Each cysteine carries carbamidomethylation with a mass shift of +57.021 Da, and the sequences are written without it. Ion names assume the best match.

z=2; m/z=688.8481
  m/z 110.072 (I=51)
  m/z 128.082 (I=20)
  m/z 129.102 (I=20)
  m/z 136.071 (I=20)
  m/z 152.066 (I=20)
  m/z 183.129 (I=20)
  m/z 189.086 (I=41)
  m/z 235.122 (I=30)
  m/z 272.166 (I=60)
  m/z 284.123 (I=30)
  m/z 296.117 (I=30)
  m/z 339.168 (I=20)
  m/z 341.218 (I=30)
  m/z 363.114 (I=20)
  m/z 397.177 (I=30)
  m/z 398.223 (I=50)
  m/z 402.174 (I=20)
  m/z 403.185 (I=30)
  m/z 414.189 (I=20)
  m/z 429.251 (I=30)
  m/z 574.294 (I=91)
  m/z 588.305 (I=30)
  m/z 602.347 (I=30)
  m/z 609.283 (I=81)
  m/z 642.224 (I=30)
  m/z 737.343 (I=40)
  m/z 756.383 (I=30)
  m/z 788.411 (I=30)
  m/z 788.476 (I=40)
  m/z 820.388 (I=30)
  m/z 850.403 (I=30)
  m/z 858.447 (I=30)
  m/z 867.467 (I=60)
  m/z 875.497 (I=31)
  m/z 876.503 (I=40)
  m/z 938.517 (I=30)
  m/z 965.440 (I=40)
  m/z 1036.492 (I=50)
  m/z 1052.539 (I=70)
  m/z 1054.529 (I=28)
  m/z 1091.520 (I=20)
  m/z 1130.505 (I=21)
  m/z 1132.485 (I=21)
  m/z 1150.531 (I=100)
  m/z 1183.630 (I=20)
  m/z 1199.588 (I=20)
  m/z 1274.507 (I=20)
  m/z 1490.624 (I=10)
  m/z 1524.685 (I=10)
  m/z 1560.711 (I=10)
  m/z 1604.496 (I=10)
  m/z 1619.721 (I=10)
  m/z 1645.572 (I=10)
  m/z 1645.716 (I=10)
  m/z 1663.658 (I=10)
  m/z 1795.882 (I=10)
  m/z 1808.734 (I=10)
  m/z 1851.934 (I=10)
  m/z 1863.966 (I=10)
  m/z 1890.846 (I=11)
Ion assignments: b3 = 341.218, y4-H3PO4 = 398.223, y5 = 609.283, y6 = 737.343, y7 = 850.403, y8-H3PO4 = 867.467, b9 = 938.517, y8 = 965.440, y9 = 1036.492, y10-H3PO4 = 1052.539, y10 = 1150.531
Proposed sequence: LLNADLQIGS[+79.9663]PR
Chance of being right: 99%
PTMs: phosphorylation on S10; Monoisotopic mass: 1375.6861 Da; Mass error: -3.2 ppm; Matched intensity: 33%; Measured neutral mass: 1375.682 Da; Stretches of unproven order: I8-G9, S10-R12

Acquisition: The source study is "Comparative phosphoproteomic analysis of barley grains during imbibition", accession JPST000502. Conditions of this sample: organism: Hordeum vulgare; strain: Golden Promise; material: embryo; extract: phosphopeptide enrichment (HAMMOC, titania). Digest: trypsin. Instrument for these spectra: TripleTOF 5600.